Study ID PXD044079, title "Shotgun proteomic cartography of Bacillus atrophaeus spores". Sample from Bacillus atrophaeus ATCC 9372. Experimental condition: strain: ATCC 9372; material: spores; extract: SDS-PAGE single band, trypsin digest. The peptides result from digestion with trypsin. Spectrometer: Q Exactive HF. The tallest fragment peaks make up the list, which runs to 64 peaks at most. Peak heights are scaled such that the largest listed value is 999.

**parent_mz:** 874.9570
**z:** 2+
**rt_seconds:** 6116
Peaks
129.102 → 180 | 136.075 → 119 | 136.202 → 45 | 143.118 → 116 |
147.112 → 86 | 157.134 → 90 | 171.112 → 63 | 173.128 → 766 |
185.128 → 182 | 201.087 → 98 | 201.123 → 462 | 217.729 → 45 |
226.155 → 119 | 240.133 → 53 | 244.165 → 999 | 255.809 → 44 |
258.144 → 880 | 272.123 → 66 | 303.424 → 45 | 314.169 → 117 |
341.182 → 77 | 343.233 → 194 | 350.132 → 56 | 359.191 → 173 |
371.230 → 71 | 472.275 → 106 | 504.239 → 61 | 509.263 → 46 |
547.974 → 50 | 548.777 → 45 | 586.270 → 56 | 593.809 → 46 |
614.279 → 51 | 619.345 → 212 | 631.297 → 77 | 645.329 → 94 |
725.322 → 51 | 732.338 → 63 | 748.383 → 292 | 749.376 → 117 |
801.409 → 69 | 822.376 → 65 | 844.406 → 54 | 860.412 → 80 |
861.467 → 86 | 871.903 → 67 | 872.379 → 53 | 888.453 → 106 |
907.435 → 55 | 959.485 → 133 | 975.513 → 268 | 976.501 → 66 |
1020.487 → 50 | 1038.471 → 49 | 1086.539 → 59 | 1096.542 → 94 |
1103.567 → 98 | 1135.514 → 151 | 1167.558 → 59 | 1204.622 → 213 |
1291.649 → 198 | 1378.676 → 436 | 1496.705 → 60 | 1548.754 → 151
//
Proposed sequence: TVGLSSTQNIEFLDPK (prob. 0.99)
Modified residues: none
Monoisotopic mass: 1747.8992 Da
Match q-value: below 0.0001
Precursor neutral mass: 1747.899 Da
Order not shown by the fragments: T1-V2
Annotation: 129.102 y(1)-H2O, 143.118 int. GL-CO, 147.112 y(1), 171.112 int. GL, 173.128 a(2), 201.123 b(2), 226.155 y(2)-H2O, 240.133 b(3)-H2O, 244.165 y(2), 258.144 b(3), 341.182 y(3)-H2O, 343.233 a(4), 359.191 y(3), 371.230 b(4), 472.275 y(4), 593.809 y(10)-H2O++, 619.345 y(5), 748.383 y(6), 861.467 y(7), 975.513 y(8), 1086.539 y(9)-NH3, 1103.567 y(9), 1204.622 y(10), 1291.649 y(11), 1378.676 y(12)
Likely co-fragmented peptide: LAEAYDAFVM[Oxidation]VDDAHASGVLGENGR/3 at m/z 875.08, with 185.128 b(2), 314.169 b(3), 645.329 y(6), 888.453 y(9), 959.485 y(10), 1096.542 y(11), 1496.705 y(15)